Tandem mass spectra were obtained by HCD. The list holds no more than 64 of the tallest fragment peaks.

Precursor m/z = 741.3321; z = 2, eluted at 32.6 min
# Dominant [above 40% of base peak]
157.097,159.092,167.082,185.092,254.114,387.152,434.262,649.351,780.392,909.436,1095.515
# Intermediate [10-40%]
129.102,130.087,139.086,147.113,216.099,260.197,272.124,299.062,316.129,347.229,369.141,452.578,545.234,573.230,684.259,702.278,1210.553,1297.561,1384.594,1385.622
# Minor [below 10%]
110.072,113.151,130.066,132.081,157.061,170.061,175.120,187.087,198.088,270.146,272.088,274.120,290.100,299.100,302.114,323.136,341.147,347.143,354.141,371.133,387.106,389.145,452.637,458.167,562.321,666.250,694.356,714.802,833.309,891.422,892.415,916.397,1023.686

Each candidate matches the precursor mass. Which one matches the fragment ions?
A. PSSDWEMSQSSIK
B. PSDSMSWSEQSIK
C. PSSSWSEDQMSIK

PSSDWEMSQSSIK (A). b and y ions matched: 18 for A, 8 for B and 9 for C.

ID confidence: near certain, 99%
Identified fragments:
  129.102 y1-H2O
  130.087 y1-NH3
  147.113 y1
  157.097 a2
  159.092 Imm-W
  167.082 b2-H2O
  185.092 b2
  198.088 int. SQ-H2O
  216.099 int. SQ
  254.114 b3-H2O
  260.197 y2
  272.088 int. SSD-H2O
  272.124 b3
  274.120 int. DW-CO
  290.100 int. SSD
  302.114 int. DW
  316.129 int. WE
  347.229 y3
  369.141 b4-H2O
  371.133 int. SDW-H2O
  387.152 b4
  389.145 int. SDW
  434.262 y4
  545.234 a5
  562.321 y5
  573.230 b5
  649.351 y6
  684.259 b6-H2O
  702.278 b6
  780.392 y7
  833.309 b7
  891.422 y8-H2O
  892.415 y8-NH3
  909.436 y8
  1095.515 y9
  1210.553 y10
  1297.561 y11
  1384.594 y12